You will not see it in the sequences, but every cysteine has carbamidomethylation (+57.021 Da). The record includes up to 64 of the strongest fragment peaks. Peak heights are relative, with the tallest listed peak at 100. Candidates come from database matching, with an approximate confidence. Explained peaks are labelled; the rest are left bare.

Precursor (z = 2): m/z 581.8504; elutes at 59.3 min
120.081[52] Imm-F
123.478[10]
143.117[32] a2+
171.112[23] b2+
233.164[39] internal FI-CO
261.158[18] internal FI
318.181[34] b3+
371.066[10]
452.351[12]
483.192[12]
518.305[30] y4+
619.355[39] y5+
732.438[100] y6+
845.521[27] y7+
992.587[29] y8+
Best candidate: AVFILTPVFR, 99%
Modified residues: none
Molecular formula: C58H91N13O12
Monoisotopic mass: 1161.6910 Da
Matched intensity: 90%
Bond coverage: 5 of 9
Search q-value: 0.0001
Observed mass: 1161.686 Da

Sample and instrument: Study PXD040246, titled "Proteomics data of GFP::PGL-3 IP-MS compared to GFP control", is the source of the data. Sampled organism(s): Caenorhabditis elegans. Sample conditions: material: embryos; treatment: heat stress (26 °C); extract: GFP-Trap immunoprecipitation. The sample was digested using trypsin. Tandem mass spectra were obtained on Orbitrap Exploris 480 by means of HCD fragmentation.